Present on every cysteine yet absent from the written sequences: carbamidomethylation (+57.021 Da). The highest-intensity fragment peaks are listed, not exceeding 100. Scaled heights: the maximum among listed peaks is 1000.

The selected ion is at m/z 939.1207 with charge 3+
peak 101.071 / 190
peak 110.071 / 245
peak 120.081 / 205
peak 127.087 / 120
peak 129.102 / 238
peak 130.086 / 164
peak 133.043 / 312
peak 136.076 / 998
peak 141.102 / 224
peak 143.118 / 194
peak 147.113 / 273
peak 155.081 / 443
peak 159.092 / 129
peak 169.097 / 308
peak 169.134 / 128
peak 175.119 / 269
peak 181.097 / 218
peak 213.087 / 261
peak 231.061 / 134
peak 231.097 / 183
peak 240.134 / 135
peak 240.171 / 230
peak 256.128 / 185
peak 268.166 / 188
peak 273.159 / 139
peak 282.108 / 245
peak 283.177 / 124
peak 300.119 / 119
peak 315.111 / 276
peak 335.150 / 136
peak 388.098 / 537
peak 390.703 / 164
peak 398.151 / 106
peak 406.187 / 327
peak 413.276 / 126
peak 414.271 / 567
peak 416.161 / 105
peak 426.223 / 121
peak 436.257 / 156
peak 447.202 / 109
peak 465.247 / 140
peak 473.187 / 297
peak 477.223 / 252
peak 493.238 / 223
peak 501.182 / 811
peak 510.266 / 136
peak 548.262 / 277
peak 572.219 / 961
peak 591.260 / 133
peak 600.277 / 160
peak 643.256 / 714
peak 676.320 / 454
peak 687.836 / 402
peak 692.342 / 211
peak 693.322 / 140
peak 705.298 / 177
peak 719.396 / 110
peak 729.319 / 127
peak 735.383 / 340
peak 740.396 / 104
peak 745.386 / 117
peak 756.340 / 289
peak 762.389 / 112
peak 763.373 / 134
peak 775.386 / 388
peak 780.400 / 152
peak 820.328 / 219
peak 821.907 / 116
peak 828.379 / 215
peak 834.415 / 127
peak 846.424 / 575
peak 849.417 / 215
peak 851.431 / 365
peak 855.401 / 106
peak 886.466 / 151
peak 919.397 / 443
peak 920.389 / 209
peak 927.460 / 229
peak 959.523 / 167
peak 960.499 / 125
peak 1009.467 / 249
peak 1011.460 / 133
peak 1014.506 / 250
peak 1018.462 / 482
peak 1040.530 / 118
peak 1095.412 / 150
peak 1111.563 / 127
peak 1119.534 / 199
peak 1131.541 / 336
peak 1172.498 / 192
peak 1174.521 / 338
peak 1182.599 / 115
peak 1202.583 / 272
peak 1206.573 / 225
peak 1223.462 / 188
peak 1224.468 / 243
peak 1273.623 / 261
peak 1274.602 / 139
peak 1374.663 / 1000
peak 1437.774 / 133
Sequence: QAGGPVQAAAYCPGLPASCLAVQAAACR (confidence 99%)
Mods: only the fixed ones; Molecular formula: C118H191N37O37S3; Theoretical neutral mass: 2814.3364 Da; Mass error: +1.4 ppm; Bonds covered: 16 of 27; Protein match: Uncharacterized protein C2orf72 (C2orf72, A6NCS6); Position in protein: 174-201; Protein's organism: Homo sapiens
Fragment ions:
- 101.071: a1
- 133.043: imm(C(cam))
- 136.076: imm(Y)
- 175.119: y1
- 256.128: int. PAS
- 268.166: int. PGL
- 315.111: int. CPG
- 335.150: y2
- 406.187: y3
- 416.161: int. PASC
- 436.257: int. PGLPA
- 477.223: y4
- 493.238: b6-NH3
- 510.266: b6
- 548.262: y5
- 600.277: int. PASCLA
- 676.320: y6
- 687.836: y13(2+)
- 692.342: b8-NH3
- 762.389: b9-H2O
- 763.373: b9-NH3
- 775.386: y7
- 780.400: b9
- 834.415: b10-NH3
- 846.424: y8
- 851.431: b10
- 1009.467: y19-H2O(2+)
- 1014.506: b11
- 1119.534: y10
- 1174.521: b12
- 1206.573: y11
- 1374.663: y13

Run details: The specimen is from Homo sapiens. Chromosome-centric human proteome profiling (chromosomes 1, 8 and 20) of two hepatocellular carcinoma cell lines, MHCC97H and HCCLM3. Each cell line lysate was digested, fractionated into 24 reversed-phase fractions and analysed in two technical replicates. Conditions of this sample: run type: fraction series; strain: MHCC97H; material: cells; health: hepatocellular carcinoma; method: Q Exactive, data-dependent LC-MS/MS. Fragmentation: HCD.